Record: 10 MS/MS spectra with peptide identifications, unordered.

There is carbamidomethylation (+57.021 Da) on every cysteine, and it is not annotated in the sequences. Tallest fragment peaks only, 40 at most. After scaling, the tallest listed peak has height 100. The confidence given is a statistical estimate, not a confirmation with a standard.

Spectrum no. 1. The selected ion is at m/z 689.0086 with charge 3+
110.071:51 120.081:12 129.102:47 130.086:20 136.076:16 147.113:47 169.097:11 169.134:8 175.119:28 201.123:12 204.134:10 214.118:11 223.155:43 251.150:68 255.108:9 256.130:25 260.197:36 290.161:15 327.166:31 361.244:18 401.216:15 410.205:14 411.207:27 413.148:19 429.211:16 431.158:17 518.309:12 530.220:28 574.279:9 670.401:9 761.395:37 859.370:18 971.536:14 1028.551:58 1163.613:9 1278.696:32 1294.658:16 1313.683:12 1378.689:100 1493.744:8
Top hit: VNQTEAQMSTDKTEEILK
Reliability: 90%
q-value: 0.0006
Peak identities: 147.113 -> y1; 260.197 -> y2; 1163.613 -> y10; 1294.658 -> y11; 1493.744 -> y13; 214.118 -> b2; 129.102 -> y1-18; 130.086 -> y1-17

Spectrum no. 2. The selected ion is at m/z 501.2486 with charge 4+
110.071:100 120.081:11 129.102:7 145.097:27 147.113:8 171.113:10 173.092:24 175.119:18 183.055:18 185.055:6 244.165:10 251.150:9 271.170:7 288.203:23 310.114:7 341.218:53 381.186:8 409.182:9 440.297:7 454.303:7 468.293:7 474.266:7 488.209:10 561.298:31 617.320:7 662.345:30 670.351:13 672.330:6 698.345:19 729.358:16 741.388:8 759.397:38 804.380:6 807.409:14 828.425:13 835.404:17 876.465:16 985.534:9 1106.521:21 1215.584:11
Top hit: DDTRPIHVGDHPTSGELR
Reliability: 99%
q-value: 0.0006
Peak identities: 175.119 -> y1; 288.203 -> y2; 474.266 -> y4; 561.298 -> y5; 662.345 -> y6; 759.397 -> y7; 488.209 -> b4; 698.345 -> b6; 835.404 -> b7; 1106.521 -> b10; 741.388 -> y7-18; 670.351 -> a6; 807.409 -> a7; 251.150 -> int. IH; 310.114 -> int. GDH; 409.182 -> int. HVGD; 468.293 -> int. TRPI; 110.071 -> imm(H)

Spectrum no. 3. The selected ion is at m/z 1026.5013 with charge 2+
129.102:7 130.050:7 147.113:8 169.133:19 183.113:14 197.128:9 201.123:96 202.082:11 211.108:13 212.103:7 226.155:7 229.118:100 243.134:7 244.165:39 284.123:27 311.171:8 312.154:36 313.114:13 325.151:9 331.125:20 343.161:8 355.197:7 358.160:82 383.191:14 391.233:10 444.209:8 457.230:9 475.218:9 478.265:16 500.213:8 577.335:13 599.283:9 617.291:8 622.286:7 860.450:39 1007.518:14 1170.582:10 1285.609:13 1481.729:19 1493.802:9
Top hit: DLEVNPVDYFPADVSFPK
Reliability: 99%
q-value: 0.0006
Peak identities: 147.113 -> y1; 244.165 -> y2; 391.233 -> y3; 478.265 -> y4; 577.335 -> y5; 860.450 -> y8; 1007.518 -> y9; 1170.582 -> y10; 1285.609 -> y11; 1481.729 -> y13; 229.118 -> b2; 358.160 -> b3; 457.230 -> b4; 129.102 -> y1-18; 226.155 -> y2-18; 211.108 -> b2-18; 201.123 -> a2; 169.133 -> int. PV-28; 197.128 -> int. PV; 212.103 -> int. NP; 243.134 -> int. LE; 284.123 -> int. PAD; 311.171 -> int. VNP; 312.154 -> int. PVD; 325.151 -> int. EVN-18; 343.161 -> int. EVN; 383.191 -> int. PADV; 475.218 -> int. PVDY; 617.291 -> int. PADVSF; 622.286 -> int. PVDYF

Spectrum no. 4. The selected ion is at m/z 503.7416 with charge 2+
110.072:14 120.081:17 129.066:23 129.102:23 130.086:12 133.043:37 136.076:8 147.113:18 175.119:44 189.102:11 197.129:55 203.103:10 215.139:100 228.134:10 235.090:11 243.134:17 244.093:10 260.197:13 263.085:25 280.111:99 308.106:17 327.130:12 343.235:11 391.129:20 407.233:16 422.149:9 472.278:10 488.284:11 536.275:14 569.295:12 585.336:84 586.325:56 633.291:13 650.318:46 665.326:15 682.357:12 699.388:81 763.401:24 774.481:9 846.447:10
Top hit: CFNPALER
Reliability: 99%
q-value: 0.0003
Peak identities: 175.119 -> y1; 488.284 -> y4; 585.336 -> y5; 846.447 -> y7; 308.106 -> b2; 422.149 -> b3; 682.357 -> y6-17; 133.043 -> a1; 280.111 -> a2; 215.139 -> int. LE-28; 243.134 -> int. LE; 120.081 -> imm(F)

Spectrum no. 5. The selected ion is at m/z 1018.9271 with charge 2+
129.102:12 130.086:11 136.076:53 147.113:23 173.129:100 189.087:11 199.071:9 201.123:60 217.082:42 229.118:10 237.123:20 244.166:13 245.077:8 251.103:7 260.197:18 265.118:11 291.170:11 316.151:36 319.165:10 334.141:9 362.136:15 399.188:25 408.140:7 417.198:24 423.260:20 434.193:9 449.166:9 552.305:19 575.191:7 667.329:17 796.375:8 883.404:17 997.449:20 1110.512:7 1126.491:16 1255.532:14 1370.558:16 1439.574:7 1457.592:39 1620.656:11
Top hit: SLDTYSDEENSEDEYLK
Reliability: 99%
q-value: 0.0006
Peak identities: 147.113 -> y1; 260.197 -> y2; 423.260 -> y3; 552.305 -> y4; 667.329 -> y5; 796.375 -> y6; 883.404 -> y7; 997.449 -> y8; 1126.491 -> y9; 1255.532 -> y10; 1370.558 -> y11; 1457.592 -> y12; 1620.656 -> y13; 201.123 -> b2; 316.151 -> b3; 417.198 -> b4; 129.102 -> y1-18; 130.086 -> y1-17; 1439.574 -> y12-18; 399.188 -> b4-18; 173.129 -> a2; 189.087 -> int. DT-28; 199.071 -> int. DT-18; 217.082 -> int. DT; 229.118 -> int. LD; 237.123 -> int. TY-28; 245.077 -> int. DE; 251.103 -> int. YS; 265.118 -> int. TY; 408.140 -> int. DEY; 136.076 -> imm(Y)

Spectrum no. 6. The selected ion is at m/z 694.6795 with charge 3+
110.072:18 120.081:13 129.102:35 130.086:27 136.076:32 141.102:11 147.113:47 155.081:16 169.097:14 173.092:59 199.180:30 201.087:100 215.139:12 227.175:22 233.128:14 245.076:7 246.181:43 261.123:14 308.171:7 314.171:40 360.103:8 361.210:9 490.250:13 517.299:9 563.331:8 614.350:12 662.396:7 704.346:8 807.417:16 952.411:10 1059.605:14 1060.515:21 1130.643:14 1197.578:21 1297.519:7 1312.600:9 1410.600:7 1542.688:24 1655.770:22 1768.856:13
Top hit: AEILLTEDHGGLEVDEDVK
Reliability: 99%
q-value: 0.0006
Peak identities: 147.113 -> y1; 246.181 -> y2; 361.210 -> y3; 490.250 -> y4; 704.346 -> y6; 1060.515 -> y10; 1197.578 -> y11; 1312.600 -> y12; 1542.688 -> y14; 1655.770 -> y15; 1768.856 -> y16; 201.087 -> b2; 314.171 -> b3; 129.102 -> y1-18; 130.086 -> y1-17; 173.092 -> a2; 199.180 -> int. IL-28; 215.139 -> int. LT; 227.175 -> int. IL; 245.076 -> int. ED; 360.103 -> int. DED; 110.072 -> imm(H)

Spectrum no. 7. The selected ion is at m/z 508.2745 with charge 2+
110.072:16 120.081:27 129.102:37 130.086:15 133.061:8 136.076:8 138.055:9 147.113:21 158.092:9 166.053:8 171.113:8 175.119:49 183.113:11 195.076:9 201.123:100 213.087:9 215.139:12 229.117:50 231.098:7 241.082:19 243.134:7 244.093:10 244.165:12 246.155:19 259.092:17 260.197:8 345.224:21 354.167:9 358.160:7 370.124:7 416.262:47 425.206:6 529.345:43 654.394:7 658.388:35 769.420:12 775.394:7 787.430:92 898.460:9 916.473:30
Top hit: VEEELAVAR
Reliability: 99%
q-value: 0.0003
Peak identities: 175.119 -> y1; 246.155 -> y2; 345.224 -> y3; 416.262 -> y4; 529.345 -> y5; 658.388 -> y6; 787.430 -> y7; 916.473 -> y8; 229.117 -> b2; 358.160 -> b3; 158.092 -> y1-17; 769.420 -> y7-18; 898.460 -> y8-18; 201.123 -> a2; 171.113 -> int. AV; 215.139 -> int. EL-28; 231.098 -> int. EE-28; 241.082 -> int. EE-18; 243.134 -> int. EL; 259.092 -> int. EE

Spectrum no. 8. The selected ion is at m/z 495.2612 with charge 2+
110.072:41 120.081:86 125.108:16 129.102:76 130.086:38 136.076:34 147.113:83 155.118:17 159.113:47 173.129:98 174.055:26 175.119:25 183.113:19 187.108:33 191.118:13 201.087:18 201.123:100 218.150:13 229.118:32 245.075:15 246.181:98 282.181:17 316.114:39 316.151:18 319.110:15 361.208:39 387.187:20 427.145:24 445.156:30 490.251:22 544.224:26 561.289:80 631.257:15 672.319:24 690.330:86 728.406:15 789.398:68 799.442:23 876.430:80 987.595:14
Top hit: LSVEAEDVK
Reliability: 99%
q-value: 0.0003
Peak identities: 147.113 -> y1; 246.181 -> y2; 361.208 -> y3; 490.251 -> y4; 561.289 -> y5; 690.330 -> y6; 789.398 -> y7; 876.430 -> y8; 201.123 -> b2; 129.102 -> y1-18; 130.086 -> y1-17; 672.319 -> y6-18; 183.113 -> b2-18; 282.181 -> b3-18; 173.129 -> a2; 159.113 -> int. SV-28; 187.108 -> int. SV; 201.087 -> int. EA; 229.118 -> int. VE; 245.075 -> int. ED; 316.114 -> int. AED; 316.151 -> int. SVE; 387.187 -> int. SVEA; 445.156 -> int. EAED

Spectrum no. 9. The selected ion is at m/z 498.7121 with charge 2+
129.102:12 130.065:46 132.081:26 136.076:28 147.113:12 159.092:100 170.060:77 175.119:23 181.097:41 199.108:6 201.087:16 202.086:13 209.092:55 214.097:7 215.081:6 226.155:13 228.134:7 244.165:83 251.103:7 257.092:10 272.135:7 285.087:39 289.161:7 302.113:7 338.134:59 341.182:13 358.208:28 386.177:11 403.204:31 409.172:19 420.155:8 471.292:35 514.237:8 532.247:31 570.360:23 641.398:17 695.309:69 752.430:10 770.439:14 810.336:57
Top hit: WDYENNR
Reliability: 99%
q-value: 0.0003
Peak identities: 175.119 -> y1; 289.161 -> y2; 403.204 -> y3; 532.247 -> y4; 695.309 -> y5; 810.336 -> y6; 302.113 -> b2; 272.135 -> y2-17; 386.177 -> y3-17; 514.237 -> y4-18; 136.076 -> imm(Y); 159.092 -> imm(W)

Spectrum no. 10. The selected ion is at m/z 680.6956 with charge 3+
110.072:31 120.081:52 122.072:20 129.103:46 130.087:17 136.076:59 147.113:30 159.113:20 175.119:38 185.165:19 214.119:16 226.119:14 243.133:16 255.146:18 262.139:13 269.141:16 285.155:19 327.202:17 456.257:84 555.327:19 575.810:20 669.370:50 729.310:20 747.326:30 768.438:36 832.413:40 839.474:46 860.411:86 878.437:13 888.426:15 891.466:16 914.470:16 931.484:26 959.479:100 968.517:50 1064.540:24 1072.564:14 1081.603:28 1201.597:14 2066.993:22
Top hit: ERTEGSSIVIEAVNVPSPR
Reliability: 99%
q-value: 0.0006
Peak identities: 175.119 -> y1; 456.257 -> y4; 555.327 -> y5; 669.370 -> y6; 768.438 -> y7; 839.474 -> y8; 968.517 -> y9; 1081.603 -> y10; 747.326 -> b7; 860.411 -> b8; 959.479 -> b9; 1072.564 -> b10; 1201.597 -> b11; 255.146 -> y2-17; 729.310 -> b7-18; 832.413 -> a8; 931.484 -> a9; 214.119 -> int. VN; 243.133 -> int. IE; 285.155 -> int. AVN

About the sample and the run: Species listed for the study: Spodoptera frugiperda and Trichoplusia ni. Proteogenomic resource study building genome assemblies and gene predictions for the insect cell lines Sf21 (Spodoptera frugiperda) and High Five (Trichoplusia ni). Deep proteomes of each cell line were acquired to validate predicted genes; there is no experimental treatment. Protease for the digest: trypsin. Processing: isotope clusters collapsed and converted to charge 1; other peaks left as measured.